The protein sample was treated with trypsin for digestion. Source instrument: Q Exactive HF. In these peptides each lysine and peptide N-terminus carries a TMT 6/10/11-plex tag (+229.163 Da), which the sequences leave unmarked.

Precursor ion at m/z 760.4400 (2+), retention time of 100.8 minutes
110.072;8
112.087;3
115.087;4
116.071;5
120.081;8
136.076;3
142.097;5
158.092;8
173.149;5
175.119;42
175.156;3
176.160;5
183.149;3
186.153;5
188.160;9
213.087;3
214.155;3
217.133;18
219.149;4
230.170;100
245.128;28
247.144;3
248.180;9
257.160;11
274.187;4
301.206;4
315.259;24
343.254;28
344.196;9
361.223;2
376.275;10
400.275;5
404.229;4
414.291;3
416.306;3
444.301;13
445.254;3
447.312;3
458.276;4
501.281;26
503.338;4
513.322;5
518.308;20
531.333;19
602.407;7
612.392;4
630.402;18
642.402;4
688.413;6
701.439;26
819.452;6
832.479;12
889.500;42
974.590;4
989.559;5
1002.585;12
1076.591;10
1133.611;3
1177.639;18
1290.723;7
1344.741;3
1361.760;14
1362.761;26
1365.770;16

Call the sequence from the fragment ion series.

The precursor ion (m/z 760.4400, charge 2+) has a neutral mass of 1518.865 Da.

y fragments, read from the C-terminus, starting with one water and one proton (19.018):
y1 175.119: +156.101 = R
y2 274.187: +99.068 = V
y4 518.308: +244.121 = a gap that fits F + P, or L/I + M (order open)
y6 688.413: +170.105 = a gap that fits A + V, or G + L/I (order open)
y7 819.452: +131.039 = M
y9 989.559: +170.107 = a gap that fits A + V, or G + L/I (order open)
y10 1076.591: +87.032 = S
y11 1177.639: +101.048 = T
What is left from the last y ion to MH+: 342.23 = L/I with the terminal +229.16

b series, read from the N-terminus, beginning at a proton (1.007):
b1 343.254: +342.247 = L/I with the terminal +229.16
b2 444.301: +101.047 = T
b3 531.333: +87.032 = S
b4 630.402: +99.069 = V
b5 701.439: +71.037 = A
b6 832.479: +131.040 = M
b7 889.500: +57.021 = G
b8 1002.585: +113.085 = L/I

Result: LTSVAMGL[gap 244.121]VR, incomplete where a mass is shown. L stands for leucine or isoleucine, which have the same mass.

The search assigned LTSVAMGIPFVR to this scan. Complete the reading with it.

- PF: calculated 244.121, observed 244.121
Total: 1518.880 Da calculated, 1518.865 Da from the precursor.

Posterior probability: 99%
Fragment annotation: intact tag 230.17 | y1 175.12 | b7 889.50 | b1 343.25 | int. PF 245.13 | b5 701.44 | y4-NH3 501.28 | a1 315.26 | y4 518.31 | b3 531.33 | y11 1177.64 | int. PF-CO 217.13 | b4 630.40 | b2 444.30 | b6 832.48 | b8 1002.59 | y2-NH3 257.16 | y10 1076.59 | int. PFV 344.20 | Imm-F 120.08 | y1-NH3 158.09 | a4 602.41 | y7 819.45 | y6 688.41 | y9 989.56 | b3-H2O 513.32 | a8 974.59 | b4-H2O 612.39 | y2 274.19 | y3-NH3 404.23 | a3 503.34 | int. FV-CO 219.15 | a2 416.31 | Imm-R-NH3 112.09 | int. FV 247.14